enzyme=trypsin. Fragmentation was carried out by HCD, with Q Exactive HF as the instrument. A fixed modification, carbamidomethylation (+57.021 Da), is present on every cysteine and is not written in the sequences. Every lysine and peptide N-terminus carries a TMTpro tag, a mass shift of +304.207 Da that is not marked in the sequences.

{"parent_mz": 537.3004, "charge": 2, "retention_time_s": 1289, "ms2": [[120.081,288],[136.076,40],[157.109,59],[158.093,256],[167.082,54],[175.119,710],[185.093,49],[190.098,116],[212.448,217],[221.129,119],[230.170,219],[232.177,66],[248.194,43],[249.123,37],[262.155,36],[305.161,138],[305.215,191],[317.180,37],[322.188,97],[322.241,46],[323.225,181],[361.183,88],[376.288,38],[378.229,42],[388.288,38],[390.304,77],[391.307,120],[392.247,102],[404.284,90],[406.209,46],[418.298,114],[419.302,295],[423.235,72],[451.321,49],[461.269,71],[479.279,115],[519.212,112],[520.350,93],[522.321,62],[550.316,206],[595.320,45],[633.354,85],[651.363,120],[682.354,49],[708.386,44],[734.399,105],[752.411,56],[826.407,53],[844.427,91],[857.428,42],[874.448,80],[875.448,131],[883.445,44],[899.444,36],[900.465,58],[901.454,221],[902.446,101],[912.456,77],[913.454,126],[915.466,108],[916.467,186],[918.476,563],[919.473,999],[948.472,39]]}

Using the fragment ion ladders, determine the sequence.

The neutral mass of the precursor (m/z 537.3004, 2+) is 1072.586 Da.

From the C-terminus, the y series, with water plus one proton (19.018) as its origin:
y1 175.119: +156.101 = R
y2 322.188: +147.069 = F
y3 423.235: +101.047 = T
y5 595.320: +172.085 = a gap consistent with A + T
y6 682.354: +87.034 = S
Step from the last y ion to MH+: 391.24 = S with the terminal +304.21

From a start of one proton (1.007), the b ions read from the N-terminal end:
b1 392.247: +391.240 = S with the terminal +304.21
b2 479.279: +87.032 = S
b3 550.316: +71.037 = A
b4 651.363: +101.047 = T
b5 752.411: +101.048 = T
From the last b ion up to MH+ less water: 303.17 = a gap consistent with F + R

Match: SSATTFR, calculated mass 1072.584 Da.

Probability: 99%
Peaks accounted for: 175.119 = y1; 120.081 = immonium F; 158.093 = y1-NH3; 550.316 = b3; 305.215 = tag ion; 305.161 = y2-NH3; 651.363 = b4; 479.279 = b2; 734.399 = b5-H2O; 392.247 = b1; 322.188 = y2; 633.354 = b4-H2O; 423.235 = y3; 461.269 = b2-H2O; 522.321 = a3; 157.109 = y1-H2O; 752.411 = b5; 682.354 = y6; 406.209 = y3-NH3; 595.320 = y5